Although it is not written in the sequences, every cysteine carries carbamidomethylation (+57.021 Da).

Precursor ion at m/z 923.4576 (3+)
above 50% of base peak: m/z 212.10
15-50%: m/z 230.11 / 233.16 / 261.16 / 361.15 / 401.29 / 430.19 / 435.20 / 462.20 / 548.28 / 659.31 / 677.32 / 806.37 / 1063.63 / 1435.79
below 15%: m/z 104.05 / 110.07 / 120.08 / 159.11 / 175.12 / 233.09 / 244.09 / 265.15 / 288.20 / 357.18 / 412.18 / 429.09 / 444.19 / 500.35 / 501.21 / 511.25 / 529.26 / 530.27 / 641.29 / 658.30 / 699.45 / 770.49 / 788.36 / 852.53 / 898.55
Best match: [Carbamyl]-SVMTGEQMAAFHPSSTPNPLERPIK
Confidence: fairly confident
Formula: C119H190N34O38S2; Calculated monoisotopic mass: 2767.3422 Da; Matched intensity: 46%; Protein: Rho GTPase-activating protein 25 (ARHGAP25, P42331); Stretches of unproven order: S1-V2, G5-H12, P13-T16, P17-N18, P19-K25
Peak identities: b2-H2O (212.10), b3 (361.15), b2 (230.11), y13 (1435.79), b4 (462.20), y9 (1063.63), y7 (852.53), internal MT (233.09), imm H (110.07), imm M (104.05), b5-H2O (501.21), b4-H2O (444.19), imm F (120.08)

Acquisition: Source species: Homo sapiens. Sample details: clinical group: histologically normal; time: adult; material: CD4+ T cells; extract: basic reversed-phase peptide fractionation; method: basic reversed-phase fractionation, LTQ Orbitrap Velos; fraction: 20. Peptides were generated by digestion with trypsin. Tandem mass spectra were obtained by HCD.